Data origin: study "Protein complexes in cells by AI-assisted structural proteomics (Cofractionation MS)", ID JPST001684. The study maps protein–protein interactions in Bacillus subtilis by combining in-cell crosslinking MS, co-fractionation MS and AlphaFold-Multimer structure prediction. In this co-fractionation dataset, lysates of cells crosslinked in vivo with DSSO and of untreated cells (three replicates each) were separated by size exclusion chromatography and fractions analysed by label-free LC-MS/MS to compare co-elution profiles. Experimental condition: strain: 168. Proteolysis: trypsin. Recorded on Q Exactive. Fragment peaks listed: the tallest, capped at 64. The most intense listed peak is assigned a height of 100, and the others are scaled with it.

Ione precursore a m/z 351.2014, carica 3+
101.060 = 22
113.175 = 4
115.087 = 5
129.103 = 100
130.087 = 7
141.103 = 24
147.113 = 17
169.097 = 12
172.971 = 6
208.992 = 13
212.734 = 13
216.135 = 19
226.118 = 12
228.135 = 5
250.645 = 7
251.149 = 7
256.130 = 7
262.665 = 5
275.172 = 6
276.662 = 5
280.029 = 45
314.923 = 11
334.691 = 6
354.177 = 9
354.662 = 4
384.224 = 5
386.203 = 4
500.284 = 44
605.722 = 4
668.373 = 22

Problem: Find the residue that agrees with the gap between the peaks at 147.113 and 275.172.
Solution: Difference 128.059, in line with glutamine (Q) (residue mass 128.059).

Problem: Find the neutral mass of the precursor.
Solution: (m/z − 1.00728) × 3 = 1050.582 Da.

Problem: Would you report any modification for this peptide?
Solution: No.

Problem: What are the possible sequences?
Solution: PASKPAPQQK
Confidence: confident
Other candidates: nothing close

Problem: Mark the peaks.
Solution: y_1-H2O at 129.103; y_1-NH3 at 130.087; a_2 at 141.103; y_1 at 147.113; b_2 at 169.097; a_3 at 228.135; y_4 2+ at 250.645; b_3 at 256.130; y_2 at 275.172; b_6 2+ at 276.662; y_6 2+ at 334.691; int. PQQ at 354.177; b_4 at 384.224; y_3-NH3 at 386.203; y_4 at 500.284; y_6 at 668.373